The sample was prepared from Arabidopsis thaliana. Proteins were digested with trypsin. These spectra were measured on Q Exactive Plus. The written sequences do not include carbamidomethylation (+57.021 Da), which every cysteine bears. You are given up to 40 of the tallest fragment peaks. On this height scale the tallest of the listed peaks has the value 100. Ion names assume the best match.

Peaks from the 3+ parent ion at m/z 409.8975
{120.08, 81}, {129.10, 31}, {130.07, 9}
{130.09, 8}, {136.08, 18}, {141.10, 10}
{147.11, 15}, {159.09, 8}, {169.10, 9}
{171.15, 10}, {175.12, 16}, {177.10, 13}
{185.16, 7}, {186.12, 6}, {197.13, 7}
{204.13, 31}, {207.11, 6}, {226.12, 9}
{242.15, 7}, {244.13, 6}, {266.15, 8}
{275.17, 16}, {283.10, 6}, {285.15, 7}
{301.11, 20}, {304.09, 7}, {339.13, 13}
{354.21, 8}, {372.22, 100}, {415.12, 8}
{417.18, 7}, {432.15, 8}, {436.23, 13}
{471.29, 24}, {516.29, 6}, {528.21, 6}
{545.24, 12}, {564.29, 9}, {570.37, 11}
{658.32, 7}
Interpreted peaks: 147.11 = y1+ +K; 204.13 = y2+ +G; 275.17 = y3+ +A; 372.22 = y4+ +P; 471.29 = y5+ +V; 570.37 = y6+ +V; 301.11 = b3+ +QGD; 432.15 = b4+ +M; 545.24 = b5+ +L; 658.32 = b6+ +L; 129.10 = y1-H2O+; 130.09 = y1-NH3+; 186.12 = y2-H2O+; 354.21 = y4-H2O+; 283.10 = b3-H2O+; 415.12 = b4-NH3+; 528.21 = b5-NH3+; 141.10 = int PA-CO; 169.10 = int PA; 197.13 = int VP; 226.12 = int PAG; 304.09 = int GDM; 417.18 = int GDML
Proposed peptide: QGDMLLVVPAGK
Certainty: 0.99
Modifications: none | Molecular formula: C54H94N14O16S | Theoretical neutral mass: 1226.6693 Da | Precursor mass error: +1.1 ppm | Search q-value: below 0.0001 | Observed mass: 1226.671 Da